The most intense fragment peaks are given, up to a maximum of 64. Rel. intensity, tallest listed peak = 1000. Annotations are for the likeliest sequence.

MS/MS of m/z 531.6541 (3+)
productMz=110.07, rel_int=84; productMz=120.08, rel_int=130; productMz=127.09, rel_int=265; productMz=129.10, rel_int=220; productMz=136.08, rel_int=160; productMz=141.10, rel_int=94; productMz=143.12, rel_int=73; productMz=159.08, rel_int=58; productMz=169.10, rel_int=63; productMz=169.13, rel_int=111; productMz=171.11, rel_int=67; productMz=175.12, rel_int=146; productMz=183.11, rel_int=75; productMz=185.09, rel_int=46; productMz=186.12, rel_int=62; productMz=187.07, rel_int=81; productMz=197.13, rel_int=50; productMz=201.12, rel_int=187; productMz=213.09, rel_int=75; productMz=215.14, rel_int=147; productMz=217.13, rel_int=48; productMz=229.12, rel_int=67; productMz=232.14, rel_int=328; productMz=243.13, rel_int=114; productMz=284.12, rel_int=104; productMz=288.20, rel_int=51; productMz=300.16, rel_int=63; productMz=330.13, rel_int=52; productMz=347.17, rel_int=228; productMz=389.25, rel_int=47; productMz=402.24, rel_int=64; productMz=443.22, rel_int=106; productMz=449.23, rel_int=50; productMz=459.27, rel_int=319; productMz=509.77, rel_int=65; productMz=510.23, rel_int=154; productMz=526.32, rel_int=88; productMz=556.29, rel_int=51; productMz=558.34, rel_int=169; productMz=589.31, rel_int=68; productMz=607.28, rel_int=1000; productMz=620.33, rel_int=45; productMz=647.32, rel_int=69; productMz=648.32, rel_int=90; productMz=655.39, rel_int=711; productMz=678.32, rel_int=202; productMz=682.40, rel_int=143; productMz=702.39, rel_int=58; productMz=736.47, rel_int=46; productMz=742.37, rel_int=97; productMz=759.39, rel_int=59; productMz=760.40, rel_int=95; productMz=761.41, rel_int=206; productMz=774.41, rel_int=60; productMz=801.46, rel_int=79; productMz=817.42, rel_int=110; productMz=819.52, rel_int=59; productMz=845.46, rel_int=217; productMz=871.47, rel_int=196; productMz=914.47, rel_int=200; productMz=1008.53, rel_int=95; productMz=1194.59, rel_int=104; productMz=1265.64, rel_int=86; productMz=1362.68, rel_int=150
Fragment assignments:
175.12,y1
288.20,y2
402.24,y4
459.27,y5
558.34,y6
655.39,y7
171.11,b2
736.47,b7
143.12,a2
Candidate: VAIK[Carbamidomethyl]GPLTTPVGGGIR
Estimated probability: 0.60
Close rivals: [Carbamidomethyl]-VAIKGPLTTPVGGGIR, 0.10

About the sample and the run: The biological material was derived from Enterobacter cloacae. Sample conditions: strain: ATCC 23355; material: cell lysate; extract: streptavidin enrichment of click-labelled proteins. Proteolytic enzyme: trypsin. These spectra were measured on Q Exactive Plus. Where isotope peaks gave a fragment's charge, it was converted to its singly charged m/z.